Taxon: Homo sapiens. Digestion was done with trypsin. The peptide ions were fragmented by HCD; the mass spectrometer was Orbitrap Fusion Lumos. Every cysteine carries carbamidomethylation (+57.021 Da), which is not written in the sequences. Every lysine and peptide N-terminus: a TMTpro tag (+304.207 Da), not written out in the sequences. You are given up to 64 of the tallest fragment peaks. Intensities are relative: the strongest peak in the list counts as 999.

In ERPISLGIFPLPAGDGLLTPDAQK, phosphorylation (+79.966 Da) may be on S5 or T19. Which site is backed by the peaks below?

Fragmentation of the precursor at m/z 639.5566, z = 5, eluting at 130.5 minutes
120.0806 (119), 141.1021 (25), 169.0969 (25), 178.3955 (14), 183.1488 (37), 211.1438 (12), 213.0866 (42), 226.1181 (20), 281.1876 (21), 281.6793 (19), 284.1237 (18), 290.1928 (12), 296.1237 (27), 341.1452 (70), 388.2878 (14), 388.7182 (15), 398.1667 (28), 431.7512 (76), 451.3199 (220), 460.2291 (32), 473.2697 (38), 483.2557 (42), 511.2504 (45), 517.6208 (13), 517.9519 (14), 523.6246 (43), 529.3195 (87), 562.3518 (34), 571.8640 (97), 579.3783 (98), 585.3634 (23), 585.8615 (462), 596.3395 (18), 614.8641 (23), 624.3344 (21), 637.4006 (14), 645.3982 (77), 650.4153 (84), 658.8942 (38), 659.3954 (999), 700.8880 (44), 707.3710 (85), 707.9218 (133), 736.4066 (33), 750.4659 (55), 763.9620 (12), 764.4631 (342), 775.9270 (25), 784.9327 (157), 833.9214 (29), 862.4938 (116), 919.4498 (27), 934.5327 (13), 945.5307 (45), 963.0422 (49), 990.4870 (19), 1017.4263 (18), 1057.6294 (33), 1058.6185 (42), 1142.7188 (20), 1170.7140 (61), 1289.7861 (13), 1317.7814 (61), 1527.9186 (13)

ERPISLGIFPLPAGDGLLT[+79.9663]PDAQK, with T19 as the site. What is seen for b8^2 at 585.8615, b9^2 at 659.3954 and b11^2 at 764.4631 fits T19 and does not fit S5.

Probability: 0.99
Matched peaks: 451.3199 -> y1, 579.3783 -> y2, 290.1928 -> y2^2, 650.4153 -> y3, 862.4938 -> y5, 431.7512 -> y5^2, 833.9214 -> y13^2, 1057.6294 -> b7, 529.3195 -> b7^2, 1170.7140 -> b8, 585.8615 -> b8^2, 1317.7814 -> b9, 659.3954 -> b9^2, 707.9218 -> b10^2, 1527.9186 -> b11, 764.4631 -> b11^2, 934.5327 -> b15^2, 963.0422 -> b16^2, 562.3518 -> y2-NH3, 281.6793 -> y2-NH3^2, 945.5307 -> y6-H3PO4, 473.2697 -> y6-H3PO4^2, 1058.6185 -> y7-H3PO4, 614.8641 -> y9-H3PO4^2, 700.8880 -> y11-H3PO4^2, 736.4066 -> y12-H3PO4^2, 784.9327 -> y13-H3PO4^2, 1142.7188 -> a8, 1289.7861 -> a9, 141.1021 -> PA-CO internal, 169.0969 -> PA internal, 183.1488 -> PI-CO internal, 211.1438 -> PI internal, 213.0866 -> PD internal, 226.1181 -> PAG internal, 284.1237 -> PDA internal, 341.1452 -> PAGD internal, 398.1667 -> PAGDG internal, 511.2504 -> PAGDGL internal, 120.0806 -> Imm-F